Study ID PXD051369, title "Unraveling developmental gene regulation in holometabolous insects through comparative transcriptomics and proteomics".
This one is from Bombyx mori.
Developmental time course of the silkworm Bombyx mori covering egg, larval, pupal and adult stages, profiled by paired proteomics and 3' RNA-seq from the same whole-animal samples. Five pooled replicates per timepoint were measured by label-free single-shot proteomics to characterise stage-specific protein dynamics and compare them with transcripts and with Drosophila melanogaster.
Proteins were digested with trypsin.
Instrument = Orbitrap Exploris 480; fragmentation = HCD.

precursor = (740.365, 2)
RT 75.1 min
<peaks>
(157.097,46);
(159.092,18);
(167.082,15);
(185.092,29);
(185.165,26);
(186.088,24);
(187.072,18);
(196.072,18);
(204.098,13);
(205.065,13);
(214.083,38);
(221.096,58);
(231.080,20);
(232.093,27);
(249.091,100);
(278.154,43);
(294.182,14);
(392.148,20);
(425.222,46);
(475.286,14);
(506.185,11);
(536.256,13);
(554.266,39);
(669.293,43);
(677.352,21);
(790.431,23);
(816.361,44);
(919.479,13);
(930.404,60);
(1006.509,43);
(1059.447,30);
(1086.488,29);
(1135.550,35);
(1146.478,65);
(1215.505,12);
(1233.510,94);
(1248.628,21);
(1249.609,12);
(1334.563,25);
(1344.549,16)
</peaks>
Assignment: (+57.02)-SSLESELSDNTLK (65%) / none of these (35%)
Annotated peaks:
<peaks>
(157.097,46) <?>;
(159.092,18) <?>;
(167.082,15) <?>;
(185.092,29) <?>;
(185.165,26) <?>;
(186.088,24) <?>;
(187.072,18) <?>;
(196.072,18) <?>;
(204.098,13) <a2>;
(205.065,13) <?>;
(214.083,38) <b2-H2O>;
(221.096,58) <?>;
(231.080,20) <?>;
(232.093,27) <b2>;
(249.091,100) <?>;
(278.154,43) <?>;
(294.182,14) <?>;
(392.148,20) <?>;
(425.222,46) <?>;
(475.286,14) <y4>;
(506.185,11) <?>;
(536.256,13) <?>;
(554.266,39) <?>;
(669.293,43) <?>;
(677.352,21) <y6>;
(790.431,23) <y7>;
(816.361,44) <?>;
(919.479,13) <y8>;
(930.404,60) <?>;
(1006.509,43) <y9>;
(1059.447,30) <?>;
(1086.488,29) <?>;
(1135.550,35) <y10>;
(1146.478,65) <?>;
(1215.505,12) <?>;
(1233.510,94) <?>;
(1248.628,21) <y11>;
(1249.609,12) <?>;
(1334.563,25) <?>;
(1344.549,16) <?>
</peaks>